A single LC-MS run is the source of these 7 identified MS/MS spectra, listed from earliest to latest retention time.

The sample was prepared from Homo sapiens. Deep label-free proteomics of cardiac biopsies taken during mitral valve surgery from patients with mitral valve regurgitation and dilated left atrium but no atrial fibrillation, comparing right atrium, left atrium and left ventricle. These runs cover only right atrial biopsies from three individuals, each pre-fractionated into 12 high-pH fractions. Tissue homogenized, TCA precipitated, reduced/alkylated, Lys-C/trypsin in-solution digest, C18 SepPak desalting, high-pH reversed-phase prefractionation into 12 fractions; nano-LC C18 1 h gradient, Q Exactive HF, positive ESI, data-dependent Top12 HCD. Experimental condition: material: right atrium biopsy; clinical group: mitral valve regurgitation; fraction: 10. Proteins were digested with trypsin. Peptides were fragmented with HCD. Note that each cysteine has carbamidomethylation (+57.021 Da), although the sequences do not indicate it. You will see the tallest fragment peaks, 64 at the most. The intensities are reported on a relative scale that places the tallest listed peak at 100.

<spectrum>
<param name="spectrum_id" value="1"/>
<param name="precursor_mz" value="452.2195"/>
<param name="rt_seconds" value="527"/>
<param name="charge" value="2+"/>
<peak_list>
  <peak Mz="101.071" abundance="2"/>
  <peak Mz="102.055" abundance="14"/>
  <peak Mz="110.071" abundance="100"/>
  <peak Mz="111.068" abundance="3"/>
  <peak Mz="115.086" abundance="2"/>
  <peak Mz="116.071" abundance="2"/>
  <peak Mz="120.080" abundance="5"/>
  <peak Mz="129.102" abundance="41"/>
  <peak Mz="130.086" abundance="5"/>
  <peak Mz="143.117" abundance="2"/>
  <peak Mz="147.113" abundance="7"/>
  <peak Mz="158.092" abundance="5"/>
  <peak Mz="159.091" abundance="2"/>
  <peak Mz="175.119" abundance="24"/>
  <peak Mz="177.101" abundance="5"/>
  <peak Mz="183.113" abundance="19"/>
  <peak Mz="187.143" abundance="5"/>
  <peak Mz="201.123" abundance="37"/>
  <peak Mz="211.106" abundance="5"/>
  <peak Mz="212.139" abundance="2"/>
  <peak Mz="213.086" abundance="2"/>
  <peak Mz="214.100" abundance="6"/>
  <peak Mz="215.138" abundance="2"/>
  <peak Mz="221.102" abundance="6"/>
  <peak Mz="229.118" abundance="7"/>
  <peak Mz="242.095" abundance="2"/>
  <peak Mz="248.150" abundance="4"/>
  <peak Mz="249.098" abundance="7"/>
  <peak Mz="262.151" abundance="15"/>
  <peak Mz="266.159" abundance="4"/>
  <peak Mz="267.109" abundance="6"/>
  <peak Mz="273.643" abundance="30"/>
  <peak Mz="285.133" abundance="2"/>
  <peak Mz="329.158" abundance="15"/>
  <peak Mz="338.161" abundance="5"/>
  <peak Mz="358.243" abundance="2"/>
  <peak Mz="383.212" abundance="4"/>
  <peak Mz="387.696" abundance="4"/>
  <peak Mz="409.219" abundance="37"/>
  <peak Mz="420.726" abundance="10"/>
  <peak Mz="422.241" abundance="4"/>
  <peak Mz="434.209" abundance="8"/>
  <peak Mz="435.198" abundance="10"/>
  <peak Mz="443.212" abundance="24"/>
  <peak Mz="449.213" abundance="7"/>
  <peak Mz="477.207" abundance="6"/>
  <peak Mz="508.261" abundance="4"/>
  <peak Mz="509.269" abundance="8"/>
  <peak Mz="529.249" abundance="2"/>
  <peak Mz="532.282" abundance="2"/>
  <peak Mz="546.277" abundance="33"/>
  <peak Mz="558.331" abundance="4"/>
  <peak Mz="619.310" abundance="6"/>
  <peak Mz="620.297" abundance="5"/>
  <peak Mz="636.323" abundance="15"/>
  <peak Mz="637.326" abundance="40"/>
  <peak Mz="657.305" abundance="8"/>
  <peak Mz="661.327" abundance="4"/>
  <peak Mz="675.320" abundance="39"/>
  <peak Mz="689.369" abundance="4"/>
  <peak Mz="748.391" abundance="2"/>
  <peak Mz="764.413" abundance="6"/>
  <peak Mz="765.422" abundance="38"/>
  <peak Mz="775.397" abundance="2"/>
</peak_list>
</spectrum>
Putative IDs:
- EVEHFSR: very strong, 99%
Monoisotopic mass: 902.4246 Da
Source protein: [Pyruvate dehydrogenase (acetyl-transferring)] kinase isozyme 4, mitochondrial (PDK4, Q16654)
Protein positions: 23-29
Order not fixed by the main ion series: none
Marked peaks: a_1+ at 102.055; immonium H at 110.071; immonium F at 120.080; y_1-NH3+ at 158.092; y_1+ at 175.119; a_2+ at 201.123; b_2-H2O+ at 211.106; b_2+ at 229.118; internal-EH-H2O at 249.098; y_2+ at 262.151; internal-EH at 267.109; y_4++ at 273.643; internal-HF at 285.133; y_5-H2O++ at 329.158; y_5++ at 338.161; y_6++ at 387.696; y_3+ at 409.219; prec-H2O++ at 443.212; b_4-H2O+ at 477.207; y_4-NH3+ at 529.249; y_4+ at 546.277; y_5-H2O+ at 657.305; y_5+ at 675.320

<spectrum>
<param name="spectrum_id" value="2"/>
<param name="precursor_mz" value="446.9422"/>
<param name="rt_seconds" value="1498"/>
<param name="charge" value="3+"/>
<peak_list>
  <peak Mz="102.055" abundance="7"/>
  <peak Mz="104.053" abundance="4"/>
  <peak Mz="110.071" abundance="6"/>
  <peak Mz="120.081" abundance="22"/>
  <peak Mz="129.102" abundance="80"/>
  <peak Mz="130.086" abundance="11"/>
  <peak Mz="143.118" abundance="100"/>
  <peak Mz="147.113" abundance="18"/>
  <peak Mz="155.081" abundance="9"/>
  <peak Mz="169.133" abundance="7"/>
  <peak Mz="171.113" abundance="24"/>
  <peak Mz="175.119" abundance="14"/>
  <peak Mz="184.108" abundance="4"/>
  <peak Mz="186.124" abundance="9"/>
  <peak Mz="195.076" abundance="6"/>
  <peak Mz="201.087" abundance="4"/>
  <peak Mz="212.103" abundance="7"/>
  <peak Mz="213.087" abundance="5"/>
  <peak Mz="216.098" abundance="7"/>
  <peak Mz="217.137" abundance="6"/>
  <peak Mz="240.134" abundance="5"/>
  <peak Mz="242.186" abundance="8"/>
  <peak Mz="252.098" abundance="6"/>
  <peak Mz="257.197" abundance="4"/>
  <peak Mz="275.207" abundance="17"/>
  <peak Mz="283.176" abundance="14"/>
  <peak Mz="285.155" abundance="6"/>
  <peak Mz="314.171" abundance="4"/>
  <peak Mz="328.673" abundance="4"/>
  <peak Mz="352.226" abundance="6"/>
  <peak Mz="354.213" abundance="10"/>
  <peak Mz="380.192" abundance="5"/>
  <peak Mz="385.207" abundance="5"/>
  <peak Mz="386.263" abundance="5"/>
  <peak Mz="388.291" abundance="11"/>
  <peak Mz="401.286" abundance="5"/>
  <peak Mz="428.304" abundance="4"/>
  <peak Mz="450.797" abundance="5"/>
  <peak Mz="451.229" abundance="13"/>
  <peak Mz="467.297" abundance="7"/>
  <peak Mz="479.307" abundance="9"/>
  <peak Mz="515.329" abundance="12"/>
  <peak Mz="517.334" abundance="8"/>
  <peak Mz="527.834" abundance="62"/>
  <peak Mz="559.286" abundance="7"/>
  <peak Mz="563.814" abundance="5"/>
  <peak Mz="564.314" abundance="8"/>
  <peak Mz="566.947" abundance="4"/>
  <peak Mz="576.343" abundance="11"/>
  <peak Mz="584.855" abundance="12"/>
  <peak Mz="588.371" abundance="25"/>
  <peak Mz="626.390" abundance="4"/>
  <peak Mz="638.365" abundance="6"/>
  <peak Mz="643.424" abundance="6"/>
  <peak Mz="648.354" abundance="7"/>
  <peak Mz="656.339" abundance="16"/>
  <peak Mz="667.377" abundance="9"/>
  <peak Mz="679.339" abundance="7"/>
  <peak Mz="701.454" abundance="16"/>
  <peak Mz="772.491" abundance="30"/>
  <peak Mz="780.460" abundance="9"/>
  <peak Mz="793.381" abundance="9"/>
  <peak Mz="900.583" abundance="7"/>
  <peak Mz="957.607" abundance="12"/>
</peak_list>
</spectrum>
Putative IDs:
- GLNPGKAIAEIKK: very strong, 99%
Monoisotopic mass: 1337.8031 Da
Source protein: Succinate dehydrogenase [ubiquinone] iron-sulfur subunit, mitochondrial (SDHB, P21912)
Protein positions: 256-268
Order not fixed by the main ion series: G1-L2
Marked peaks: immonium E at 102.055; y_1-H2O+ at 129.102; y_1-NH3+ at 130.086; a_2+ at 143.118; y_1+ at 147.113; internal-PG at 155.081; b_2+ at 171.113; internal-NP-CO at 184.108; internal-GK at 186.124; internal-AE at 201.087; internal-NP at 212.103; internal-IK at 242.186; y_2-H2O+ at 257.197; y_2+ at 275.207; internal-PGK at 283.176; b_3+ at 285.155; internal-IAE at 314.171; y_10+++ at 352.226; internal-PGKA at 354.213; internal-AIAE at 385.207; y_3+ at 388.291; y_8++ at 450.797; internal-PGKAI at 467.297; y_9++ at 479.307; y_4+ at 517.334; y_10++ at 527.834; y_11-NH3++ at 576.343; y_11++ at 584.855; y_5+ at 588.371; b_7+ at 638.365; y_6+ at 701.454; y_7+ at 772.491; y_8+ at 900.583; y_9+ at 957.607

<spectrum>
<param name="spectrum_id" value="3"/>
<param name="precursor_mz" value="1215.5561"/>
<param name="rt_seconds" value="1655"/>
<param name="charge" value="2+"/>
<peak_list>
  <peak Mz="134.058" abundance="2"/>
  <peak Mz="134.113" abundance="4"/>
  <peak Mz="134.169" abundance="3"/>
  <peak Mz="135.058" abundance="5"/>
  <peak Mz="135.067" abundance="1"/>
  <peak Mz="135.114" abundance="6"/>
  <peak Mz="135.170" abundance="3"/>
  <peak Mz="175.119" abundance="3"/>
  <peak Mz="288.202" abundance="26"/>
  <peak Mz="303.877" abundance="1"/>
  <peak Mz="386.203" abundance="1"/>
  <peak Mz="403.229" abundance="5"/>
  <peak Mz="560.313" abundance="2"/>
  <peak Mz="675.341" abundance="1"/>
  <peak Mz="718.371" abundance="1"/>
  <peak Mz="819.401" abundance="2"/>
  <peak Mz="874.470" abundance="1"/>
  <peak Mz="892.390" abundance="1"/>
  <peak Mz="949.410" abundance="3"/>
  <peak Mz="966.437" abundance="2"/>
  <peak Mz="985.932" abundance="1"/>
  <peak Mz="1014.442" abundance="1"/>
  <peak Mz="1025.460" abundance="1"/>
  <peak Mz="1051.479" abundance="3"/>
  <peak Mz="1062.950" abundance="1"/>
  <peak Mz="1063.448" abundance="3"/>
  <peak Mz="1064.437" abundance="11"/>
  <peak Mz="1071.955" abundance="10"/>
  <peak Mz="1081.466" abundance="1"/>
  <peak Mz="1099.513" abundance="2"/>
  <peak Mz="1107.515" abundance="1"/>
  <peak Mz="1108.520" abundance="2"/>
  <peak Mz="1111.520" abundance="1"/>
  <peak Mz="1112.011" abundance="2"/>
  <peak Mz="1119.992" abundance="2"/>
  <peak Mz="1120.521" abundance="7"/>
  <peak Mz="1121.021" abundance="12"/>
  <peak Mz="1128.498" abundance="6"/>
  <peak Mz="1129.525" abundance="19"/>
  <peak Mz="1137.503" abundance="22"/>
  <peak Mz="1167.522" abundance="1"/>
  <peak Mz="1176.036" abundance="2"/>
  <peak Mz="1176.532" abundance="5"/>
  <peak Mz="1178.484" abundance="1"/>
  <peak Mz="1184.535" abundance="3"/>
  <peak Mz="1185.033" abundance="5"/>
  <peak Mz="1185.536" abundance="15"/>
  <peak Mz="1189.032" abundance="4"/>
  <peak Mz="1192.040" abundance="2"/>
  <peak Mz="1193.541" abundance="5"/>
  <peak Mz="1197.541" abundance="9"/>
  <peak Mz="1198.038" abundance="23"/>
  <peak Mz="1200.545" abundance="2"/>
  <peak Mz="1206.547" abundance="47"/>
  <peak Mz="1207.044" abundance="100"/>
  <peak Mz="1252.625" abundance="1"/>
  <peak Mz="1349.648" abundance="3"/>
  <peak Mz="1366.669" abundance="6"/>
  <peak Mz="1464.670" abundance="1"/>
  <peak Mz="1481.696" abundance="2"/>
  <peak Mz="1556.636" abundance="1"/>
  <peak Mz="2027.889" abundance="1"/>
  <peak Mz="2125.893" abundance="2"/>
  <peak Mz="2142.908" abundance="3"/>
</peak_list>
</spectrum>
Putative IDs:
- GDFSSANNRDNTYNRVSEDLR: very strong, 99%
Monoisotopic mass: 2429.0956 Da
Source protein: Fibrinogen alpha chain (FGA, P02671)
Protein positions: 115-135
Order not fixed by the main ion series: G1-D2, F3-N8, T12-N14, V16-E18
Marked peaks: y_1+ at 175.119; y_2+ at 288.202; y_3-NH3+ at 386.203; y_3+ at 403.229; y_6+ at 718.371; y_13++ at 819.401; y_7+ at 874.470; b_9+ at 949.410; b_18++ at 1014.442; b_19-H2O++ at 1062.950; b_19-NH3++ at 1063.448; b_10+ at 1064.437; b_19++ at 1071.955; b_20-NH3++ at 1119.992; y_19-H2O++ at 1120.521; y_19-NH3++ at 1121.021; b_20++ at 1128.498; y_19++ at 1129.525; b_11+ at 1178.484; prec-H2O++ at 1206.547; prec-NH3++ at 1207.044; y_10+ at 1252.625; y_11-NH3+ at 1349.648; y_11+ at 1366.669; y_12-NH3+ at 1464.670; y_12+ at 1481.696; b_14+ at 1556.636; b_18+ at 2027.889; b_19-NH3+ at 2125.893; b_19+ at 2142.908

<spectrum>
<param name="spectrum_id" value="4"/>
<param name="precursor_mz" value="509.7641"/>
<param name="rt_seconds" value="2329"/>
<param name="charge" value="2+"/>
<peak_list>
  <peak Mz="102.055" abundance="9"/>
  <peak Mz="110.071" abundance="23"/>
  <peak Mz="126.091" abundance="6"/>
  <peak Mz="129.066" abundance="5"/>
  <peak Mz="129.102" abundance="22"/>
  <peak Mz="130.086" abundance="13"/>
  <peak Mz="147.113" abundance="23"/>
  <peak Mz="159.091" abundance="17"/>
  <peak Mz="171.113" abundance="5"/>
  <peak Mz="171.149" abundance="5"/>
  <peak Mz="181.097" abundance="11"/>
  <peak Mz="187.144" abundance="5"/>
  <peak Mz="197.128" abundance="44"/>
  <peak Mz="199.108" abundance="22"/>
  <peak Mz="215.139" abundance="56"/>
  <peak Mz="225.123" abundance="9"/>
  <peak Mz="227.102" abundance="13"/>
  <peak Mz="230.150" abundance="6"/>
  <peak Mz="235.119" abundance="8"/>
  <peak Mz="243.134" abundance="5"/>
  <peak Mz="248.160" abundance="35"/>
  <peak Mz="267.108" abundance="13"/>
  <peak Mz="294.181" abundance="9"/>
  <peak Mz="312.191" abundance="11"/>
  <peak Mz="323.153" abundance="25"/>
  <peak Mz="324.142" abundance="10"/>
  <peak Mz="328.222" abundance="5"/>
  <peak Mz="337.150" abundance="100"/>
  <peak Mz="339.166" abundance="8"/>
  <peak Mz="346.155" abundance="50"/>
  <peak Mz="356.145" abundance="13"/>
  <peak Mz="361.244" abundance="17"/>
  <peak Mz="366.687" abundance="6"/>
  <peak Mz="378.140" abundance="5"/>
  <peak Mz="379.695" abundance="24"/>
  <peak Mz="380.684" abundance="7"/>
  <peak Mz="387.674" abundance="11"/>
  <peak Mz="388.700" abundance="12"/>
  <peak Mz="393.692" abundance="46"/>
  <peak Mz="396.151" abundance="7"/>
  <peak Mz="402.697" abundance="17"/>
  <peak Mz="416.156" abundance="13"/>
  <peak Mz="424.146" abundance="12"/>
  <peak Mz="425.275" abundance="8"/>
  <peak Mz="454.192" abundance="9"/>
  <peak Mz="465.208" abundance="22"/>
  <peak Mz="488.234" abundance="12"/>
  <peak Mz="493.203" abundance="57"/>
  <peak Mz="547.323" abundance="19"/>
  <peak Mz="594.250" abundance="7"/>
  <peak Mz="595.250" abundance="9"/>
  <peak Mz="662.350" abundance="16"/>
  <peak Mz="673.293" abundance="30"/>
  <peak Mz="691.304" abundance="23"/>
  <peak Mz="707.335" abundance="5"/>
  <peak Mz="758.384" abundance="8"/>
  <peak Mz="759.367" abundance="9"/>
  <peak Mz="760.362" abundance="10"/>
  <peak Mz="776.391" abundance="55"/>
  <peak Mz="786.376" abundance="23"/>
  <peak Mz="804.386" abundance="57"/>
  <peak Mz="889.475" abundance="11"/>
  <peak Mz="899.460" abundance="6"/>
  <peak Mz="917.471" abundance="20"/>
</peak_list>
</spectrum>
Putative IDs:
- ELNDWLTK: very strong, 99%
Monoisotopic mass: 1017.5131 Da
Source protein: Dystrophin (DMD, P11532)
Protein positions: 459-466
Order not fixed by the main ion series: none
Marked peaks: a_1+ at 102.055; y_1-H2O+ at 129.102; y_1-NH3+ at 130.086; y_1+ at 147.113; immonium W at 159.091; a_2+ at 215.139; b_2-H2O+ at 225.123; y_2-H2O+ at 230.150; b_2+ at 243.134; y_2+ at 248.160; b_3-H2O+ at 339.166; y_3+ at 361.244; y_6-H2O++ at 379.695; y_6++ at 388.700; internal-NDW at 416.156; b_4-H2O+ at 454.192; y_4+ at 547.323; y_5+ at 662.350; y_6-H2O+ at 758.384; y_6-NH3+ at 759.367; y_6+ at 776.391; y_7+ at 889.475

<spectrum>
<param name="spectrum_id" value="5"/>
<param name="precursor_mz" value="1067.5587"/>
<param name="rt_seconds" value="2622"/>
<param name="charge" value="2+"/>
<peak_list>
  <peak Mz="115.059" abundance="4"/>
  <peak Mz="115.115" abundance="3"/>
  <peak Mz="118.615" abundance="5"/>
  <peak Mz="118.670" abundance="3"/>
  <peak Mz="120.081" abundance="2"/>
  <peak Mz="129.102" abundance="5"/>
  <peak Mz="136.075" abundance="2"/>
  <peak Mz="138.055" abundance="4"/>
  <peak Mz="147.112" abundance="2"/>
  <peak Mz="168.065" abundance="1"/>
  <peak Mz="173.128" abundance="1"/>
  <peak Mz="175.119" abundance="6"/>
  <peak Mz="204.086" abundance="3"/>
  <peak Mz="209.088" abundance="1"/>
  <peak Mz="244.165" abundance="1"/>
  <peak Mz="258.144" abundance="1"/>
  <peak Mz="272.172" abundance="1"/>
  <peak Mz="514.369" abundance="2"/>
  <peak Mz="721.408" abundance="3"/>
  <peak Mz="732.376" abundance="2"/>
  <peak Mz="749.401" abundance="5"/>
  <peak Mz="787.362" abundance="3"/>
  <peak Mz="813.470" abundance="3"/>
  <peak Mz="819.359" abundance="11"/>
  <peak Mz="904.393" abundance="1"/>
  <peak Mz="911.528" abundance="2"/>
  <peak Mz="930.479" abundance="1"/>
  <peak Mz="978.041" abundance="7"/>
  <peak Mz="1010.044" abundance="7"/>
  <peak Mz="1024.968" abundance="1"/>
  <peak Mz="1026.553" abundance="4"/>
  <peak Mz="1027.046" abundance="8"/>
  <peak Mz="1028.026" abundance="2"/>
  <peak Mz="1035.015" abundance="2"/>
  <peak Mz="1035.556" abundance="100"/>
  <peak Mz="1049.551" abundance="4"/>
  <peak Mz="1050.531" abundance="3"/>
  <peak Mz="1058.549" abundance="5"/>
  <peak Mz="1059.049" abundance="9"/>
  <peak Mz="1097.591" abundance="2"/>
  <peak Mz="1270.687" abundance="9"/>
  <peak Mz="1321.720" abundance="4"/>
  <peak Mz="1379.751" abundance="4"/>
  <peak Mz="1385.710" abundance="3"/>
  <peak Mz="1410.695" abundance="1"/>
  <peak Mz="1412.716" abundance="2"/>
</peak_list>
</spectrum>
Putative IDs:
- DRNLHIPTM[+15.9949]ENGPELILR: strong, 90%
Monoisotopic mass: 2133.1001 Da
Source protein: Branched-chain-amino-acid aminotransferase, mitochondrial (BCAT2, O15382)
Protein positions: 354-371
Order not fixed by the main ion series: R2-I6, P7-E10, N11-E14
Marked peaks: y_1+ at 175.119; y_4+ at 514.369; a_6+ at 721.408; b_6-NH3+ at 732.376; b_6+ at 749.401; y_8+ at 911.528; b_8-NH3+ at 930.479; y_17-CH4SO++ at 978.041; y_17++ at 1010.044; prec-CH4SO++ at 1035.556; prec-H2O++ at 1058.549; prec-NH3++ at 1059.049; y_12+ at 1385.710

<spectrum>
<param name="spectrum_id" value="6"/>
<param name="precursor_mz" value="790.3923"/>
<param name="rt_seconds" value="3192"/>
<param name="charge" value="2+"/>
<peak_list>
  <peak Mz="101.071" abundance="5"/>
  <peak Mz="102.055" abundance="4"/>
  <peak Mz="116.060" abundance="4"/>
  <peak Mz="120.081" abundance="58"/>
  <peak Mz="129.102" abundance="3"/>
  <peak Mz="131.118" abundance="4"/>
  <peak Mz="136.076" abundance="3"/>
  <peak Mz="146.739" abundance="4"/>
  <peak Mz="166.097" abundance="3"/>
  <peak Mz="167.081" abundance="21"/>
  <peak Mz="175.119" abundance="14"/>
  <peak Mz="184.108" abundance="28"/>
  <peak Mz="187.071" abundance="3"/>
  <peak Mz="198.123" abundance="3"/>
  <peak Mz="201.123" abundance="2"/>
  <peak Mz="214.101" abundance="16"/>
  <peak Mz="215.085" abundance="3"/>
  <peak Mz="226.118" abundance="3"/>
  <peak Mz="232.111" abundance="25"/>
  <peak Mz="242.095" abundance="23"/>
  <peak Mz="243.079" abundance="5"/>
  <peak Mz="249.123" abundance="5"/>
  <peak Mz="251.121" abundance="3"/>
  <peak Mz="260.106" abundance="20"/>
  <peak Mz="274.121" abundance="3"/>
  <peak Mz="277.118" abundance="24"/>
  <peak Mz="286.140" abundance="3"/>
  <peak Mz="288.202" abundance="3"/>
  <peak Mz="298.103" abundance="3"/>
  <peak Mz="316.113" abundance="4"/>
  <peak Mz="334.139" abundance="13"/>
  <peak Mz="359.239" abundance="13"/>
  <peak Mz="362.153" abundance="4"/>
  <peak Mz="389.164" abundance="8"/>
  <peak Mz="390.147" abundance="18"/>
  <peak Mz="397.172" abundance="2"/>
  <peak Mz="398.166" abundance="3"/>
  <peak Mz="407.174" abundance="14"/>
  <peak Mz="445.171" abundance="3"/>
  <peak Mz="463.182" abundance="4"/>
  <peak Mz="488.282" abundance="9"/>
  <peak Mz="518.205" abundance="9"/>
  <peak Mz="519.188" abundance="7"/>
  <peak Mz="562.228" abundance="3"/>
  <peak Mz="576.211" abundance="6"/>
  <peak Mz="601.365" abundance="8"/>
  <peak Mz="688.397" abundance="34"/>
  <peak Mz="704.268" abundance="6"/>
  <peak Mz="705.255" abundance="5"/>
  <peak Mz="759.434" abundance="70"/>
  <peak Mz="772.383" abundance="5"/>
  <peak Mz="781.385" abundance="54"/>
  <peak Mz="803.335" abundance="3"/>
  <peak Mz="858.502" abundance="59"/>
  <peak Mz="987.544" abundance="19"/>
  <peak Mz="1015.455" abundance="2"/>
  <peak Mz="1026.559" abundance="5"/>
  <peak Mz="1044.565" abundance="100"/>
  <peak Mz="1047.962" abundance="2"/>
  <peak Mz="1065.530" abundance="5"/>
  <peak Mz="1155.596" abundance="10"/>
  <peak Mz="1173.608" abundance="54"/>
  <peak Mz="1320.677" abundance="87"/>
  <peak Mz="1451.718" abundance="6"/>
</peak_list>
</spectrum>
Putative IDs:
- QMFEGEVASLEALR: very strong, 99%
Monoisotopic mass: 1578.7712 Da
Source protein: Fructosamine-3-kinase (FN3K, Q9H479)
Protein positions: 50-63
Order not fixed by the main ion series: none
Marked peaks: a_1+ at 101.071; immonium E at 102.055; immonium F at 120.081; y_1+ at 175.119; internal-EG at 187.071; internal-SL at 201.123; a_2+ at 232.111; b_2-H2O+ at 242.095; b_2-NH3+ at 243.079; internal-FE-CO at 249.123; b_2+ at 260.106; internal-FE at 277.118; internal-GEV at 286.140; y_2+ at 288.202; internal-EGE-H2O at 298.103; internal-EGE at 316.113; internal-FEG at 334.139; y_3+ at 359.239; b_3-H2O+ at 389.164; b_3-NH3+ at 390.147; b_3+ at 407.174; internal-FEGE at 463.182; y_4+ at 488.282; b_4-H2O+ at 518.205; b_4-NH3+ at 519.188; b_5-NH3+ at 576.211; y_5+ at 601.365; y_6+ at 688.397; b_6-H2O+ at 704.268; b_6-NH3+ at 705.255; y_7+ at 759.434; prec-H2O++ at 781.385; b_7-H2O+ at 803.335; y_8+ at 858.502; y_9+ at 987.544; y_10-H2O+ at 1026.559; y_10+ at 1044.565; y_11-H2O+ at 1155.596; y_11+ at 1173.608; y_12+ at 1320.677; y_13+ at 1451.718

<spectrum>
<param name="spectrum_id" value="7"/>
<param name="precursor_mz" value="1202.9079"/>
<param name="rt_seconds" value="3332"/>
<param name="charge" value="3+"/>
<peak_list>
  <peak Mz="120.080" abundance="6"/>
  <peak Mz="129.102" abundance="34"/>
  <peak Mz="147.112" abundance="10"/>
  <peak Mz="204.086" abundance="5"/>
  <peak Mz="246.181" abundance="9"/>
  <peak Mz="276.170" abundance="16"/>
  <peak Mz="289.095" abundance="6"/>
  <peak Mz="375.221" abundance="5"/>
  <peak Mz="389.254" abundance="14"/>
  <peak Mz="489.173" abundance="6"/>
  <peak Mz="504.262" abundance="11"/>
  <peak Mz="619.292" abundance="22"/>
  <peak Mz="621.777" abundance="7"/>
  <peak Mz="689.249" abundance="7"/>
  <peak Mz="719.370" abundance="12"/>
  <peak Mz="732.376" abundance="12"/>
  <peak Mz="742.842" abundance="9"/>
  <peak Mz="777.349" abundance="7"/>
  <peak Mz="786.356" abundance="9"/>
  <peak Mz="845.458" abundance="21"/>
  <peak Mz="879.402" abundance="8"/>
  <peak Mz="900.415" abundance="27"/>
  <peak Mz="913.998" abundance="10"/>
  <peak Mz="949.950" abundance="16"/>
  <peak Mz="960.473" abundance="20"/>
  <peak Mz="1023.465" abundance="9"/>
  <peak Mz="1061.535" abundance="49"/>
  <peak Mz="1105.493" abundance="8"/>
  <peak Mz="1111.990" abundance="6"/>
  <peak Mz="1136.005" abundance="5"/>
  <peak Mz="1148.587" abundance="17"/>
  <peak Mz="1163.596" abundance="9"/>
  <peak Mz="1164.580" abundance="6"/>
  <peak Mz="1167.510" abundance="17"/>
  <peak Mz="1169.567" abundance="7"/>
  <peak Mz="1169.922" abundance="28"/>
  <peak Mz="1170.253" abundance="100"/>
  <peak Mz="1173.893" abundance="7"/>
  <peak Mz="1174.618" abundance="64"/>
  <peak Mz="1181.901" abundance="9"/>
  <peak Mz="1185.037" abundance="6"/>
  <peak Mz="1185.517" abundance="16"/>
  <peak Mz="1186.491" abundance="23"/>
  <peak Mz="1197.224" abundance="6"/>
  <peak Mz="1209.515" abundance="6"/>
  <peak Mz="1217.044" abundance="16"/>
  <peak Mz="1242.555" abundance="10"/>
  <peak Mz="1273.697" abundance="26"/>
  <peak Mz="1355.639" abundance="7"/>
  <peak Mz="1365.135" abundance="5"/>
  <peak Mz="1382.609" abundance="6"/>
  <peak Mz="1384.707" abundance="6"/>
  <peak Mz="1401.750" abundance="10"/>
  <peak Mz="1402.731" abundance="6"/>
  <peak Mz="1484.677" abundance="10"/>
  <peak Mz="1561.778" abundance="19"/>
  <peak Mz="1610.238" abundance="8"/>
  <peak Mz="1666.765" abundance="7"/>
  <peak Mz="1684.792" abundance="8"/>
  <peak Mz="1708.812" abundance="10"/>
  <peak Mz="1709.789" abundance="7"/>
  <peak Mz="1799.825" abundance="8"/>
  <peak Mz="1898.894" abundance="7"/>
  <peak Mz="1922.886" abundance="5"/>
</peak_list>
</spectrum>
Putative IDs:
- FKITNDCPEHLESIDVM[+15.9949]CQVLTDLIDEEVK: very strong, 99%
Monoisotopic mass: 3605.6939 Da
Source protein: Lysophospholipase-like protein 1 (LYPLAL1, Q5VWZ2)
Protein positions: 81-110
Order not fixed by the main ion series: F1-K2, T4-D6, P8-E9, T22-D23
Marked peaks: immonium F at 120.080; y_1-H2O+ at 129.102; y_1+ at 147.112; y_2+ at 246.181; b_2+ at 276.170; internal-CQ at 289.095; y_3+ at 375.221; b_3+ at 389.254; y_4+ at 504.262; y_5+ at 619.292; b_10++ at 621.777; b_6+ at 719.370; y_6+ at 732.376; b_12++ at 742.842; b_13-H2O++ at 777.349; b_13++ at 786.356; y_7+ at 845.458; b_7+ at 879.402; b_15++ at 900.415; b_16++ at 949.950; b_17++ at 1023.465; y_9+ at 1061.535; b_9+ at 1105.493; b_19++ at 1167.510; y_10+ at 1174.618; prec-NH3+++ at 1197.224; b_20++ at 1217.044; b_10+ at 1242.555; y_11+ at 1273.697; b_11+ at 1355.639; y_12-NH3+ at 1384.707; y_12+ at 1401.750; b_12+ at 1484.677; y_13+ at 1561.778; b_14+ at 1684.792; y_14+ at 1708.812; b_15+ at 1799.825; b_16+ at 1898.894